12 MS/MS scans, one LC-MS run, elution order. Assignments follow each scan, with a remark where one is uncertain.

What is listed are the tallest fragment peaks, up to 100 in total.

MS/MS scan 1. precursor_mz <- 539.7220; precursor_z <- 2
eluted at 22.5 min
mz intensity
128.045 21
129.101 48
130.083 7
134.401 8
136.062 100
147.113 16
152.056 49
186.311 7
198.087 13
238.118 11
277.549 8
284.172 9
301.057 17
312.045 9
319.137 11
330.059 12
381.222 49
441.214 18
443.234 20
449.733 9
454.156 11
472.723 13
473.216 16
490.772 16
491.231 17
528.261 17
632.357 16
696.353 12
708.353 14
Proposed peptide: QS(+79.97)SPAM(+15.99)PHK (confidence 0.55); QSS(+79.97)PAM(+15.99)PHK (confidence 0.45)
The peaks do not settle the modification site.
Labelled peaks for the leading candidate: 129.101 y1-H2O, 147.113 y1, 198.087 b2-H3PO4, 284.172 y2, 381.222 y3, 528.261 y4, 632.357 y6-CH4SO, 696.353 y6

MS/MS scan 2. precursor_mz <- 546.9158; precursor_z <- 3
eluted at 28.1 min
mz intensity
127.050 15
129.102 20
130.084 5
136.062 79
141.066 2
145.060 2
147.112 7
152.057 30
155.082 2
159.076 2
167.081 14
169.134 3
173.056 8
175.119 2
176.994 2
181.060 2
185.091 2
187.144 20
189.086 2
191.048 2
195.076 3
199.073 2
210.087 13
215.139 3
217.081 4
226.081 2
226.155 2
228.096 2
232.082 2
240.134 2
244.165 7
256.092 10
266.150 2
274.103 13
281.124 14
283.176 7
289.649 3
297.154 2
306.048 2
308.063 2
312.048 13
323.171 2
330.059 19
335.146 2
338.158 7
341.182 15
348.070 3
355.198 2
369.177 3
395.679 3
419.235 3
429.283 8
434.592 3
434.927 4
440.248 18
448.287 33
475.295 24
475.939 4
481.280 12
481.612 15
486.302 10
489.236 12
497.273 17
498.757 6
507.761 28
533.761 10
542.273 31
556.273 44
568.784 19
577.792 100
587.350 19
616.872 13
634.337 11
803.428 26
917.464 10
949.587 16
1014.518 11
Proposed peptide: GDTLAS(+79.97)PNSETGPGKK (confidence 0.99)
Labelled peaks: 129.102 y1-H2O, 130.084 y1-NH3, 145.060 a2, 147.112 y1, 173.056 b2, 256.092 b3-H2O, 274.103 b3, 283.176 int(PGK), 369.177 b4-H2O, 429.283 y4, 486.302 y5, 498.757 y10-H2O 2+, 507.761 y10 2+, 542.273 y11-H3PO4 2+, 577.792 y12-H3PO4 2+, 587.350 y6, 634.337 y13-H3PO4 2+, 803.428 y8, 917.464 y9, 1014.518 y10

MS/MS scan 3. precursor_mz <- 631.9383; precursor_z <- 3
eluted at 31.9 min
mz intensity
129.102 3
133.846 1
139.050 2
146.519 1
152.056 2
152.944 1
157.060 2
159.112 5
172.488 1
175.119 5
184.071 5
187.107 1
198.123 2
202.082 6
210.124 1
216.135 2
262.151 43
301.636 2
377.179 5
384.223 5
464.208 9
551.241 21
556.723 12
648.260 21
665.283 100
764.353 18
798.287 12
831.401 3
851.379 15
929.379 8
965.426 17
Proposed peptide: KSS(+79.97)VC(+57.02)SSLNSVNSSDSR (confidence 0.65); KS(+79.97)SVC(+57.02)SSLNSVNSSDSR (confidence 0.15); KSSVC(+57.02)S(+79.97)SLNSVNSSDSR (confidence 0.15)
The peaks do not settle the modification site.
Labelled peaks for the leading candidate: 159.112 int(SV-CO), 175.119 y1, 184.071 int(NS-H2O), 187.107 int(SV), 198.123 b2-H2O, 202.082 int(NS), 216.135 b2, 262.151 y2, 377.179 y3, 384.223 b4-H3PO4, 464.208 y4, 551.241 y5, 556.723 b10-H2O 2+, 648.260 y6-NH3, 665.283 y6, 764.353 y7, 798.287 b7-H2O, 831.401 b8-H3PO4, 851.379 y8, 929.379 b8, 965.426 y9

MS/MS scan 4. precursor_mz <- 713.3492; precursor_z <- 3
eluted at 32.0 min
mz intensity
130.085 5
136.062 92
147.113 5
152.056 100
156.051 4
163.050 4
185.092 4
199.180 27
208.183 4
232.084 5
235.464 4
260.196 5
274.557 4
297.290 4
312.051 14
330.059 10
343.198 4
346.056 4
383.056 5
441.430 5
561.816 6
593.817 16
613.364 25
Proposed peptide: LLQTTNNS(+79.97)PM(+15.99)NSKPQQIK (confidence 0.45); LLQT(+79.97)TNNSPM(+15.99)NSKPQQIK (confidence 0.05); LLQTT(+79.97)NNSPM(+15.99)NSKPQQIK (confidence 0.05); none of these (confidence 0.45)
The peaks do not settle the modification site.
Labelled peaks for the leading candidate: 130.085 y1-NH3, 147.113 y1, 199.180 a2, 260.196 y2, 343.198 int(LQT), 561.816 y10-CH4SO 2+, 593.817 y10 2+, 613.364 y5

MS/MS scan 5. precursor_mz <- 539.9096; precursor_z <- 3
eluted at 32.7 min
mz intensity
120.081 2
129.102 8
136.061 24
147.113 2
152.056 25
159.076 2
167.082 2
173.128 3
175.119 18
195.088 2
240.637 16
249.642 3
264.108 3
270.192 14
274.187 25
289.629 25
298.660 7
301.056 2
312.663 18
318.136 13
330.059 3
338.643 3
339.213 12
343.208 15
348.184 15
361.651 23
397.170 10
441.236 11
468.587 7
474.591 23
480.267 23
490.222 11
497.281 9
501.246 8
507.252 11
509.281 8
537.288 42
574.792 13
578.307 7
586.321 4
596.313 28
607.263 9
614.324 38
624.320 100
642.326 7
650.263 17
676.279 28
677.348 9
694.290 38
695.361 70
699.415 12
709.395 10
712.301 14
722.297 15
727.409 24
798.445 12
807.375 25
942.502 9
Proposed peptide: RLS(+79.97)STSLASGHS(+79.97)VR (confidence 0.80); RLSS(+79.97)TSLASGHS(+79.97)VR (confidence 0.20)
The peaks do not settle the modification site.
Labelled peaks for the leading candidate: 159.076 int(AS), 175.119 y1, 195.088 int(GH), 240.637 y4-H3PO4 2+, 270.192 b2, 274.187 y2, 289.629 y4 2+, 312.663 y6-H3PO4 2+, 318.136 y5 2+, 339.213 b3-H3PO4, 343.208 y3-H3PO4, 348.184 y7-H3PO4 2+, 361.651 y6 2+, 397.170 y7 2+, 480.267 y4-H3PO4, 507.252 p-H3PO4 3+, 537.288 y5-H3PO4, 607.263 b5-H2O, 614.324 b6-H3PO4, 624.320 y6-H3PO4, 694.290 b6-H2O, 695.361 y7-H3PO4, 712.301 b6, 722.297 y6, 727.409 b7-H3PO4, 798.445 b8-H3PO4, 807.375 b7-H2O, 942.502 b10-H3PO4

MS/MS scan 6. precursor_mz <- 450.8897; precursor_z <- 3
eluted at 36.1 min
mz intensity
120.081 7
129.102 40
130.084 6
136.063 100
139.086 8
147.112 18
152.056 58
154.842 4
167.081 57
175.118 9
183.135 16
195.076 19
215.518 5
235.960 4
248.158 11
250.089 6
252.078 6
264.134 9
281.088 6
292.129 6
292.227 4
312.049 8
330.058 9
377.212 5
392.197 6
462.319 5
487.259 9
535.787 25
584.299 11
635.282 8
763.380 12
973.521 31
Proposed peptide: IS(+79.97)PPIKEEETK (confidence 0.99)
Labelled peaks: 129.102 y1-H2O, 130.084 y1-NH3, 147.112 y1, 248.158 y2, 281.088 b2, 377.212 b4-H3PO4, 487.259 y8 2+, 535.787 y9 2+, 635.282 y5, 763.380 y6, 973.521 y8

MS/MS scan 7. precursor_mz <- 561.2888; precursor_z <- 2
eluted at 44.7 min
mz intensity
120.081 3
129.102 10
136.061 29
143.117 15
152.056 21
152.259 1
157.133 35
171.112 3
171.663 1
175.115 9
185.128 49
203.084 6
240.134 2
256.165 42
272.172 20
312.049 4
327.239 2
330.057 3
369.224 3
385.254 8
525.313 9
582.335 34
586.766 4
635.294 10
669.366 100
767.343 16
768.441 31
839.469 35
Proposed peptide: ALAVSGGT(+79.97)LPR (confidence 0.95)
Labelled peaks: 143.117 int(AV-CO), 157.133 a2, 171.112 int(AV), 185.128 b2, 256.165 b3, 272.172 y2, 385.254 y3, 525.313 y5-H3PO4, 582.335 y6-H3PO4, 669.366 y7-H3PO4, 767.343 y7, 768.441 y8-H3PO4, 839.469 y9-H3PO4

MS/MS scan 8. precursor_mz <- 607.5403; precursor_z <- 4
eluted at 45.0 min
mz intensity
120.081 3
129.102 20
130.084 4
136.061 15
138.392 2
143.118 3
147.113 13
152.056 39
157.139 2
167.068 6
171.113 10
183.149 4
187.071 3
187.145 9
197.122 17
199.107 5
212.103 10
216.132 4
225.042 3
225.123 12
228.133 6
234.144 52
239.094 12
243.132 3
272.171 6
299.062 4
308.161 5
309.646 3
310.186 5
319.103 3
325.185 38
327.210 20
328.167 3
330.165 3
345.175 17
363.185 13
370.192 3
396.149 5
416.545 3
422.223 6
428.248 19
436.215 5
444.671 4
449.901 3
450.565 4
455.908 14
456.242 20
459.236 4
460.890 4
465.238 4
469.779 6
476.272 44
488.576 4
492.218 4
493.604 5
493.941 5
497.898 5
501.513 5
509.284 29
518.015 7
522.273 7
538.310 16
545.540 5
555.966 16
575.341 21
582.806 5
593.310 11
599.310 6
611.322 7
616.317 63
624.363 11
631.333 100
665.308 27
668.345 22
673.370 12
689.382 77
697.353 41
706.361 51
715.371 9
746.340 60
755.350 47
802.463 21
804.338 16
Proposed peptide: GRLPNNSS(+79.97)RPST(+79.97)PTINVLESK (confidence 0.25); GRLPNNS(+79.97)S(+79.97)RPSTPTINVLESK (confidence 0.20); GRLPNNSS(+79.97)RPS(+79.97)TPTINVLESK (confidence 0.15); GRLPNNS(+79.97)SRPST(+79.97)PTINVLESK (confidence 0.15); none of these (confidence 0.25)
The peaks do not settle the modification site.
Labelled peaks for the leading candidate: 129.102 y1-H2O, 130.084 y1-NH3, 147.113 y1, 216.132 y2-H2O, 234.144 y2, 310.186 b3-NH3, 325.185 int(LPN), 327.210 b3, 330.165 int(LES), 345.175 y3-H2O, 363.185 y3, 370.192 b7 2+, 428.248 int(TINV), 456.242 int(NVLE), 459.236 y4-NH3, 476.272 y4, 538.310 b5, 575.341 y5, 665.308 b12-H3PO4 2+, 689.382 y6, 802.463 y7, 804.338 b14-H2O 2+

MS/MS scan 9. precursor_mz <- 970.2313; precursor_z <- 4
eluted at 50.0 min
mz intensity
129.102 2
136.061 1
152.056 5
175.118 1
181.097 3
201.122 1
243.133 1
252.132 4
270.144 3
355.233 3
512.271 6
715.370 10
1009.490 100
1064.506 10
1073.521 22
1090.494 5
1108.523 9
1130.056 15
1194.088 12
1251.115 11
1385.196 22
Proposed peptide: SSVKT(+79.97)PETVVPTALELQPSTSTDRPVTSEPTSQATR (confidence 0.30); S(+79.97)SVKTPETVVPTALELQPSTSTDRPVTSEPTSQATR (confidence 0.10); SS(+79.97)VKTPETVVPTALELQPSTSTDRPVTSEPTSQATR (confidence 0.10); SSVKTPET(+79.97)VVPTALELQPSTSTDRPVTSEPTSQATR (confidence 0.05); none of these (confidence 0.45)
The peaks do not settle the modification site.
Labelled peaks for the leading candidate: 175.118 y1, 201.122 int(TV), 243.133 int(LE), 252.132 int(PTA-H2O), 270.144 int(PTA), 512.271 int(PTALE), 715.370 y13 2+, 1009.490 y19 2+, 1064.506 y20-H2O 2+, 1073.521 b20 2+, 1090.494 b10-H2O, 1108.523 b10, 1130.056 y21 2+, 1251.115 y23 2+

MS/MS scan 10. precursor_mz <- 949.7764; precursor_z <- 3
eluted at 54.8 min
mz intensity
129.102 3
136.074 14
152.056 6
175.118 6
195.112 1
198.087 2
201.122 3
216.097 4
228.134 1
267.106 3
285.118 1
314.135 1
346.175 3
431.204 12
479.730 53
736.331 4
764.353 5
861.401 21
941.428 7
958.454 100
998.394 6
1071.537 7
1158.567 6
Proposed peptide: LSYPPHSVS(+79.97)PTDINTSLPPMSSFHR (confidence 0.55); LSYPPHS(+79.97)VSPTDINTSLPPMSSFHR (confidence 0.15); LSYPPHSVSPT(+79.97)DINTSLPPMSSFHR (confidence 0.10); LSYPPHSVSPTDINT(+79.97)SLPPMSSFHR (confidence 0.05); none of these (confidence 0.15)
The peaks do not settle the modification site.
Labelled peaks for the leading candidate: 136.074 Y immonium, 175.118 y1, 195.112 int(PP), 198.087 int(NT-H2O), 201.122 b2, 216.097 int(NT), 228.134 int(IN), 314.135 int(PTD), 346.175 b3-H2O, 431.204 y7 2+, 479.730 y8 2+, 764.353 y6, 861.401 y7, 941.428 y8-NH3, 958.454 y8, 1071.537 y9, 1158.567 y10

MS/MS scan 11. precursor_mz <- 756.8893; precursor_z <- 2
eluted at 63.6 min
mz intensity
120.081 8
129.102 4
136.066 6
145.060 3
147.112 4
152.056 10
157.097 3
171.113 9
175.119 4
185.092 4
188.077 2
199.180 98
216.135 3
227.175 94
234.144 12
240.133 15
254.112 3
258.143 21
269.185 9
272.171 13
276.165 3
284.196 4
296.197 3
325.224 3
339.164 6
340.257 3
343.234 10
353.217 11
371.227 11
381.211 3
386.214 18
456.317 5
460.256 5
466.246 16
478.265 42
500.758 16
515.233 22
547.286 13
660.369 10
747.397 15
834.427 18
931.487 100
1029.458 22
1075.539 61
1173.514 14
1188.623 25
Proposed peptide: LLLGSPSSLS(+79.97)PFSK (confidence 0.98)
Labelled peaks: 120.081 F immonium, 129.102 y1-H2O, 145.060 int(GS), 147.112 y1, 157.097 int(SP-CO), 171.113 int(LG), 185.092 int(SP), 199.180 a2, 216.135 y2-H2O, 227.175 b2, 234.144 y2, 240.133 int(LGS-H2O), 258.143 int(LGS), 284.196 int(LLG), 340.257 b3, 371.227 int(LLGS), 381.211 y3, 460.256 y4-H2O, 466.246 y9-H3PO4 2+, 478.265 y4, 515.233 y9 2+, 547.286 y5-H3PO4, 660.369 y6-H3PO4, 747.397 y7-H3PO4, 834.427 y8-H3PO4, 931.487 y9-H3PO4, 1029.458 y9, 1075.539 y11-H3PO4, 1173.514 y11, 1188.623 y12-H3PO4

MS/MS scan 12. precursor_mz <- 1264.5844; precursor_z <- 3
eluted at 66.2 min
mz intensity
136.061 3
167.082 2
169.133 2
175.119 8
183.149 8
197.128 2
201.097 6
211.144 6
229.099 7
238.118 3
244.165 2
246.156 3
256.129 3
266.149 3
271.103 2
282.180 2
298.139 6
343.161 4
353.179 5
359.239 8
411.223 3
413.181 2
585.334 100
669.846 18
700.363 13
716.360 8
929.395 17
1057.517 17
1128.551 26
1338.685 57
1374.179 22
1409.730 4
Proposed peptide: AEPMPSASSAPPASSLYSS(+79.97)PVNSSAPLAEDIDPELAR (confidence 0.40); AEPMPSASSAPPASSLYS(+79.97)SPVNSSAPLAEDIDPELAR (confidence 0.10); AEPMPSASSAPPASS(+79.97)LYSSPVNSSAPLAEDIDPELAR (confidence 0.10); AEPMPSASSAPPAS(+79.97)SLYSSPVNSSAPLAEDIDPELAR (confidence 0.10); none of these (confidence 0.30)
The peaks do not settle the modification site.
Labelled peaks for the leading candidate: 169.133 int(PV-CO), 175.119 y1, 183.149 int(PL-CO), 197.128 int(PV), 211.144 int(PL), 229.099 int(PM), 238.118 int(PSA-H2O), 246.156 y2, 256.129 int(PSA), 266.149 int(APP), 282.180 int(APL), 298.139 b3, 343.161 int(PSAS), 353.179 int(SAPP), 359.239 y3, 411.223 int(PLAE), 413.181 int(PMPS), 585.334 y5, 669.846 y12 2+, 700.363 y6, 929.395 b10, 1057.517 y9, 1128.551 y10, 1338.685 y12, 1409.730 y13

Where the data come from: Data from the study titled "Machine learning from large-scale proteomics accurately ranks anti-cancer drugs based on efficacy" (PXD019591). Material from Homo sapiens was analysed. Recorded for this sample: material: cancer cell line. The protease used was trypsin. Acquired on Q Exactive Plus.